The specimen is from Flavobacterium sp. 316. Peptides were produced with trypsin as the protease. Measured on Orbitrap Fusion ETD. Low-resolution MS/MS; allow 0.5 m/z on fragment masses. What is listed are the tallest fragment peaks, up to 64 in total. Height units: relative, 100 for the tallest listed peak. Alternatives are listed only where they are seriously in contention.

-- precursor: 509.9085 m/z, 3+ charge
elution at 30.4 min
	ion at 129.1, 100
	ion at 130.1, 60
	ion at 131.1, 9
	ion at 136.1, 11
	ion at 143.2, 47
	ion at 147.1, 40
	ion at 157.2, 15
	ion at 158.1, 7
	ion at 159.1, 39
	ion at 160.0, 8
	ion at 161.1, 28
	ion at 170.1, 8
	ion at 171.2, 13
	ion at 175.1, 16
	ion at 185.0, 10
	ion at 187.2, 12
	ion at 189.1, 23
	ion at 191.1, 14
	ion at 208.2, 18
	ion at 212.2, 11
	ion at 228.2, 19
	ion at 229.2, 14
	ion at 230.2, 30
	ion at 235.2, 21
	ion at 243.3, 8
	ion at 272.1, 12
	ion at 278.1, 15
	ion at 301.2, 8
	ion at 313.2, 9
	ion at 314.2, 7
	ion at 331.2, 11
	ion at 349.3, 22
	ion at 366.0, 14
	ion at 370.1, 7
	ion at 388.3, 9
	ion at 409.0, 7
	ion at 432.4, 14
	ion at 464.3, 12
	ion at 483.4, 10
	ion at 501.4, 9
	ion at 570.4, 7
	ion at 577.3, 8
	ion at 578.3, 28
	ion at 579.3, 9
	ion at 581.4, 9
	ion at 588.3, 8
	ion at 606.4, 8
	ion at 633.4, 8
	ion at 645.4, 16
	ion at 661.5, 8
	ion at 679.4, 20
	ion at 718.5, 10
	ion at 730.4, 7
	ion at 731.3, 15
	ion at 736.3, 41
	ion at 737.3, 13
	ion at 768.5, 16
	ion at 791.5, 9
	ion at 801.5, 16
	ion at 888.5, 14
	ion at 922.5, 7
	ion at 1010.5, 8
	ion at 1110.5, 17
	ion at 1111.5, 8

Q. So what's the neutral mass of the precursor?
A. A neutral mass of 1526.704 Da follows from (m/z − 1.00728) × 3.

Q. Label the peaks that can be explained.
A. y_1 (147.1) | y_2 (278.1) | y_3 (349.3) | y_3++ (175.1) | y_4 (464.3) | y_5 (578.3) | y_6 (679.4) | y_7 (736.3) | y_8 (922.5) | y_10 (1110.5) | b_2 (189.1) | b_6 (606.4) | y_1-H2O (129.1) | y_3-H2O (331.2) | y_12-H2O++ (661.5) | b_2-H2O (171.2) | b_3-H2O (272.1) | b_5-H2O (501.4) | b_6-H2O (588.3) | b_11-H2O++ (581.4) | a_2 (161.1) | immonium W (159.1) | y_5 isotope (579.3) | y_7 isotope (737.3) | y_10 isotope (1111.5)

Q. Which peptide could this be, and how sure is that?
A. STTKTSWGTNDAMK
Certainty: confident

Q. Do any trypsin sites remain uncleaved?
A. The enzyme failed to cut after K4, giving a count of 1.

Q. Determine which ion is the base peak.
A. Peak m/z 129.1 -> y_1-H2O: the last residue (K), charge 1+ after loss of water.

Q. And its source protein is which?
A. Pregnancy-associated plasma protein-A (SAMN02927916_2599, A0ABY0LUV4, Flavobacterium anhuiense), residues 148 to 161 (not unique: other genes encoding it, 2).